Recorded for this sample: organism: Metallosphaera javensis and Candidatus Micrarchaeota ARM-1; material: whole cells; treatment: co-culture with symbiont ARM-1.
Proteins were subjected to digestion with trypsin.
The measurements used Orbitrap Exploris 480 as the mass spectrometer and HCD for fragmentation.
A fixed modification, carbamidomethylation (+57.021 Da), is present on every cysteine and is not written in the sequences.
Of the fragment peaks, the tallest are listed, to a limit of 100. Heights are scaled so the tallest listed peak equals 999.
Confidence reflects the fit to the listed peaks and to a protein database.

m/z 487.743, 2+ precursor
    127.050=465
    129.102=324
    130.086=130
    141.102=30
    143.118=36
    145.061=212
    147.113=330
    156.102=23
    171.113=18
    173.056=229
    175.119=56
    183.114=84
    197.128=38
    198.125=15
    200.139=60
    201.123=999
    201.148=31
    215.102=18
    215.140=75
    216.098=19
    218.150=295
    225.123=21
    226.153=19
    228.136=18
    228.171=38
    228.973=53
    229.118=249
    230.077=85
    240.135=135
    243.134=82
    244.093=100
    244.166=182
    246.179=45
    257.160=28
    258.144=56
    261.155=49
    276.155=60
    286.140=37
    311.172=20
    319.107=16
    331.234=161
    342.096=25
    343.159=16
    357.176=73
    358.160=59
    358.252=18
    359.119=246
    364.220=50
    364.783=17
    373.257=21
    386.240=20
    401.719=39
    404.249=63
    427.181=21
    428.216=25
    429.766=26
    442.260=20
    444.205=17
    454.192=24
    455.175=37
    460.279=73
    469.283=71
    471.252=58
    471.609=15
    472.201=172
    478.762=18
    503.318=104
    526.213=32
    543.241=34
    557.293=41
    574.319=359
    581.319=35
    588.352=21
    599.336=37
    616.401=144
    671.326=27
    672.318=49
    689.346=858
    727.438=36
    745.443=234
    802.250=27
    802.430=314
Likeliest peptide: GDLDNELAK (high)
Mods: none
Backbone bonds with an ion: 7 of 8
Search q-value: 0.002
Order not shown by the fragments: G1-D2
Ion assignments: 147.11 = y1 +K | 218.15 = y2 +A | 331.23 = y3 +L | 460.28 = y4 +E | 574.32 = y5 +N | 689.35 = y6 +D | 802.43 = y7 +L | 401.72 = y7++ | 173.06 = b2 +GD | 286.14 = b3 +L | 129.10 = y1-H2O | 130.09 = y1-NH3 | 200.14 = y2-H2O | 201.12 = y2-NH3 | 557.29 = y5-NH3 | 672.32 = y6-NH3 | 145.06 = a2 | 258.14 = a3 | 215.14 = internal-EL-CO | 216.10 = internal-NE-CO | 225.12 = internal-EL-H2O | 229.12 = internal-DL | 230.08 = internal-DN | 243.13 = internal-EL | 244.09 = internal-NE | 343.16 = internal-LDN | 357.18 = internal-NEL | 359.12 = internal-DNE | 428.22 = internal-NELA | 472.20 = internal-LDNE